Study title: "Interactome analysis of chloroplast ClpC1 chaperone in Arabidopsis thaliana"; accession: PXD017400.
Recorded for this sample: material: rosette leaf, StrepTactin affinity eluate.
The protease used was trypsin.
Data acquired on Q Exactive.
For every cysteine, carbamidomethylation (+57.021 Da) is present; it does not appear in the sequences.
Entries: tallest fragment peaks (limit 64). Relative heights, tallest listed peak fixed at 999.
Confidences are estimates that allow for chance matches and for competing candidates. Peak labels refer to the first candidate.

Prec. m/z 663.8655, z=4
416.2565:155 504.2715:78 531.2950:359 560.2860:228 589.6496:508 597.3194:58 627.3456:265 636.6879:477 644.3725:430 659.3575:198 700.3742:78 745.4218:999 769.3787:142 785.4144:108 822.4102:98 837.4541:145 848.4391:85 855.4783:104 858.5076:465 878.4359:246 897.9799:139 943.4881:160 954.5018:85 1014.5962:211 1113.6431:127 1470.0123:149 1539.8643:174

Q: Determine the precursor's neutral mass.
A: (m/z − 1.00728) × 4 = 2651.433 Da.

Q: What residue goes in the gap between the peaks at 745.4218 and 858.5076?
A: The distance between the peaks is 113.0858, which fits the residue mass of leucine or isoleucine (L/I), 113.0841.

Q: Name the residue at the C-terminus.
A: Arginine (R)

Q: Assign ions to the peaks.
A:
416.2565 → y3
531.2950 → y4
644.3725 → y5
745.4218 → y6
858.5076 → y7
1014.5962 → y9
1113.6431 → y10
855.4783 → y15(2+)
785.4144 → y21(3+)
837.4541 → y23(3+)
700.3742 → b8
943.4881 → b10
848.4391 → b17(2+)
897.9799 → b18(2+)
954.5018 → b19(2+)
636.6879 → b19(3+)
627.3456 → y5-17
659.3575 → precursor-18(4+)

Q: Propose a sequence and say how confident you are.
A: AAGVEKGSKDPQQDKVGVITIDQLR
Probability correct: 99%

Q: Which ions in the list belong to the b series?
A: b8, b10, b17, b18 and b19.

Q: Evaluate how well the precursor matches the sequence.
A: +3.3 ppm, based on a calculated m/z of 663.8633.

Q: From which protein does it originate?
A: Large ribosomal subunit protein uL11c (RPL11, Q9MAP3), residues 151 to 175; it is shared, with other genes numbering 1.